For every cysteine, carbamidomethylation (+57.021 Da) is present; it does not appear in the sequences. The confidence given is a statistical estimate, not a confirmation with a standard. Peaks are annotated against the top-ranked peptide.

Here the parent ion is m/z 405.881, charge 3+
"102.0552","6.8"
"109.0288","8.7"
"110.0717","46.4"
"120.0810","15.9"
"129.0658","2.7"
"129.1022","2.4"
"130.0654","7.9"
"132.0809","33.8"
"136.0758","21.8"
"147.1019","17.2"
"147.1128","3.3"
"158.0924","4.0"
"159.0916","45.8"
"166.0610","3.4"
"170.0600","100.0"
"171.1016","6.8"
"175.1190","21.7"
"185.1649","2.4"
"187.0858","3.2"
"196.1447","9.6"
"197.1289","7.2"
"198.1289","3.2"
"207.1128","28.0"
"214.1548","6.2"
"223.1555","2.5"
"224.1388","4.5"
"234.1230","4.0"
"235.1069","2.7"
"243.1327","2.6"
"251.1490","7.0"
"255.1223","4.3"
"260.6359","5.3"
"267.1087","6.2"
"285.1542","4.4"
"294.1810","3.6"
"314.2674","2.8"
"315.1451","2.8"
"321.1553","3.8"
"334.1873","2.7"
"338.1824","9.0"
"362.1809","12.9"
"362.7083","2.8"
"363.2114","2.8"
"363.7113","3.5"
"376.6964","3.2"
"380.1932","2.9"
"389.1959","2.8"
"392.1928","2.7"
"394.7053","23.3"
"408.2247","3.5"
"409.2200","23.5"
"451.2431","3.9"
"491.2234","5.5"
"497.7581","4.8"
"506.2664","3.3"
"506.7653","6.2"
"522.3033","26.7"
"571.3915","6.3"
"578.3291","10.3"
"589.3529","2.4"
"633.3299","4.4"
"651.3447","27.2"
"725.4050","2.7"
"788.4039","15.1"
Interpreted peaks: 102.0552 is imm(E); 110.0717 is imm(H); 136.0758 is imm(Y); 158.0924 is y1-17; 159.0916 is imm(W); 175.1190 is y1; 207.1128 is internal-AY-28; 223.1555 is internal-LH-28; 235.1069 is internal-AY; 243.1327 is internal-EL; 251.1490 is internal-LH; 267.1087 is internal-HE; 315.1451 is b2; 321.1553 is y2-17; 338.1824 is y2; 362.1809 is internal-LHE-18; 380.1932 is internal-LHE; 392.1928 is y3-17; 394.7053 is y6^2; 409.2200 is y3; 451.2431 is y7^2; 506.7653 is y8-17^2; 522.3033 is y4; 633.3299 is y5-18; 651.3447 is y5; 788.4039 is y6
First choice: WQLHELAYR, 99%
PTMs: none
Monoisotopic mass: 1214.6196 Da
Intensity explained: 53%
Backbone bonds with an ion: 7 of 8
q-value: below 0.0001
From protein: Uncharacterized protein (CHLRE_16g654800v5, A0A2K3CT47)
Protein positions: 354-362
Taxon: Chlamydomonas reinhardtii

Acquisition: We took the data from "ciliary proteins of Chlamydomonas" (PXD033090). Species: Chlamydomonas reinhardtii. The protease here was trypsin. Mass spectrometer: Q Exactive HF. Fragmentation method: HCD.